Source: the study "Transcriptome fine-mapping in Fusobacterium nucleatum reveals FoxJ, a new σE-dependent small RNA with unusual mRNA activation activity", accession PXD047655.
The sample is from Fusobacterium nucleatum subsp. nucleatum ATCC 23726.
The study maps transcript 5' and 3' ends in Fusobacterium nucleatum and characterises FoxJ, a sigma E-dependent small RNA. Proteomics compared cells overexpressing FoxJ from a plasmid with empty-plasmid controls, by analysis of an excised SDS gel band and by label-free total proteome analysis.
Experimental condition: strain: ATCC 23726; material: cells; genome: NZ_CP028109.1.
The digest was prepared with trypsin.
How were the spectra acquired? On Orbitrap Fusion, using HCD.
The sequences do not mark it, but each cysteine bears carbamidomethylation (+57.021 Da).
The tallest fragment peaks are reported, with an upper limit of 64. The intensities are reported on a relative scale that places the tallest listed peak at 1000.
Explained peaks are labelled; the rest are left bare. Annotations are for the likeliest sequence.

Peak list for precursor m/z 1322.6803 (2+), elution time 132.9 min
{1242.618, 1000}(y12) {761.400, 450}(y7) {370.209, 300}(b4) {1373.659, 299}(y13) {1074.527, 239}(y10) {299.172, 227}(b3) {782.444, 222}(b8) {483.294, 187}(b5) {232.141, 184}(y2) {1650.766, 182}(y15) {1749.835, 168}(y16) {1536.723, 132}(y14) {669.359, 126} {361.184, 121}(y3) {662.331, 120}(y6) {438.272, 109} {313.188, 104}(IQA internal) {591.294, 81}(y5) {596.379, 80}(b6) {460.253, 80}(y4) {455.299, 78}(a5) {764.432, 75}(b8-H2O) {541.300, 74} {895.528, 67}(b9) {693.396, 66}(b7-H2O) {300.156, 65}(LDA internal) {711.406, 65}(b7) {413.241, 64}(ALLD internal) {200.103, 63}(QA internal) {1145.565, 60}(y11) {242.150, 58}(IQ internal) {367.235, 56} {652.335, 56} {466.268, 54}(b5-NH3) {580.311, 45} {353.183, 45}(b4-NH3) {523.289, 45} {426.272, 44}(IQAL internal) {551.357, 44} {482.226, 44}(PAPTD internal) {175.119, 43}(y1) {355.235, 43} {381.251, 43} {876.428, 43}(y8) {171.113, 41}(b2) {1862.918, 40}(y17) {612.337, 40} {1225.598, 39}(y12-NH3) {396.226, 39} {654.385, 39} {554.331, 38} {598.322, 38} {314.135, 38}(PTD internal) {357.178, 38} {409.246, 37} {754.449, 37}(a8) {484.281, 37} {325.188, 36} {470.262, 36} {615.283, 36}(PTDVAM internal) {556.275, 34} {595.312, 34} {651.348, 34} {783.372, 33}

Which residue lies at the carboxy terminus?
It is arginine (R).

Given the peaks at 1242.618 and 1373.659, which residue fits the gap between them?
The difference is 131.041, which corresponds to methionine (M), residue mass 131.040.

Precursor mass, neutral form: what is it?
The expression (m/z − 1.00728) × 2 evaluates to 2643.346 Da.

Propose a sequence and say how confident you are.
1) GIQALLDAIVNYMPAPTDVAMVEGR (prob. 99%)

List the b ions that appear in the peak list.
b2, b3, b4, b5, b6, b7, b8 and b9.

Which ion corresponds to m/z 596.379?
The peak at m/z 596.379 is assigned to b6, which represents the first 6 residues (GIQALL), charge 1+.

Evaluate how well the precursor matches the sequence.
The expected m/z is 1322.6773, making the error +2.3 ppm.